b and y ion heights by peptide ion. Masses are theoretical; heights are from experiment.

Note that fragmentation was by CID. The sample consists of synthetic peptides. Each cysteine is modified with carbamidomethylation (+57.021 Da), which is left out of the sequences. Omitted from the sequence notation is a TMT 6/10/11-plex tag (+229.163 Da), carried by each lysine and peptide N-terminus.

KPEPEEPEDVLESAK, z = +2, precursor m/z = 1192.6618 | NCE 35
376.276, 50 = y1
447.313, 50 = y2
534.345, 110 = y3
560.308, 10 = y8^2
587.428, 600 = b1
663.387, 70 = y4
684.481, 10 = b2
755.396, 30 = b9^2
776.472, 60 = y5
804.930, 40 = b10^2
813.523, 320 = b3
861.472, 10 = b11^2
875.540, 400 = y6
925.993, 30 = b12^2
969.509, 20 = b13^2
990.567, 110 = y7
1005.028, 20 = b14^2
1039.619, 170 = b5
1119.609, 10 = y8
1168.661, 240 = b6
1216.662, 290 = y9
1345.705, 140 = y10
1394.757, 70 = b8
1509.784, 420 = b9
1571.800, 480 = y12
1608.852, 60 = b10
1700.843, 10 = y13
1721.936, 70 = b11
1797.896, 1000 = y14
1850.979, 150 = b12
1938.011, 30 = b13

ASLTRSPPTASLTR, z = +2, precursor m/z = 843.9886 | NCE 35
276.167, 37 = y2
301.207, 148 = b1
388.239, 148 = b2
389.251, 37 = y3
476.283, 74 = y4
501.323, 259 = b3
543.307, 37 = y10^2
547.320, 111 = y5
570.832, 148 = b9^2
593.831, 111 = y11^2
602.371, 222 = b4
606.351, 222 = b10^2
648.367, 74 = y6
649.867, 667 = b11^2
693.889, 148 = y13^2
706.409, 444 = b12^2
745.420, 185 = y7
756.933, 926 = b13^2
758.472, 1000 = b5
845.504, 74 = b6
929.505, 963 = y9
942.557, 74 = b7
1085.606, 74 = y10
1140.657, 74 = b9
1186.654, 111 = y11
1211.695, 148 = b10
1298.727, 74 = b11
1299.738, 37 = y12
1411.811, 185 = b12
1512.858, 889 = b13

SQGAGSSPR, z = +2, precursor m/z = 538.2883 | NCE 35
175.119, 110 = y1
272.172, 210 = y2
316.162, 50 = y7^2
317.202, 210 = b1
359.204, 60 = y3
380.191, 20 = y8^2
445.261, 140 = b2
446.236, 100 = y4
502.282, 170 = b3
503.257, 220 = y5
573.319, 140 = b4
574.294, 150 = y6
630.341, 200 = b5
631.316, 340 = y7
717.373, 290 = b6
759.374, 220 = y8
804.405, 1000 = b7
901.458, 90 = b8

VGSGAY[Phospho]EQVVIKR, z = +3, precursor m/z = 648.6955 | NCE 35
266.692, 100 = y2^2
323.234, 240 = y3^2
329.239, 270 = b1
372.768, 470 = y4^2
386.260, 220 = b2
473.292, 190 = b3
486.332, 620 = y6^2
530.314, 70 = b4
532.377, 80 = y2
601.351, 370 = b5
672.368, 40 = y8^2
707.886, 120 = y9^2
736.397, 480 = y10^2
744.529, 170 = y4
779.913, 320 = y11^2
808.424, 1000 = y12^2
843.598, 70 = y5
844.380, 500 = b6
885.484, 870 = b12^2
971.656, 50 = y6
973.423, 250 = b7
1100.699, 20 = y7
1101.482, 200 = b8
1200.550, 110 = b9
1299.618, 80 = b10
1412.702, 40 = b11
1414.766, 10 = y9
1615.841, 10 = y12

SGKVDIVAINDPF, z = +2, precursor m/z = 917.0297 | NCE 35
263.139, 10 = y2
529.834, 50 = b6^2
579.368, 80 = b7^2
614.887, 190 = b8^2
671.429, 140 = b9^2
676.330, 10 = y6
728.450, 130 = b10^2
731.482, 10 = b3
758.932, 30 = y12^2
785.964, 1000 = b11^2
830.550, 20 = b4
834.490, 20 = b12^2
888.483, 40 = y8
945.577, 70 = b5
1058.661, 30 = b6
1157.729, 70 = b7
1228.767, 40 = b8
1341.851, 30 = b9
1455.894, 10 = b10
1570.921, 30 = b11

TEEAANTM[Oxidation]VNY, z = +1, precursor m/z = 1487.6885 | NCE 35
460.260, 90 = b2
589.303, 300 = b3
660.340, 340 = b4
731.377, 500 = b5
757.319, 10 = y6
828.356, 20 = y7
845.420, 620 = b6
946.468, 600 = b7
1028.435, 20 = y9
1093.503, 630 = b8
1157.478, 30 = y10
1192.572, 1000 = b9
1306.615, 790 = b10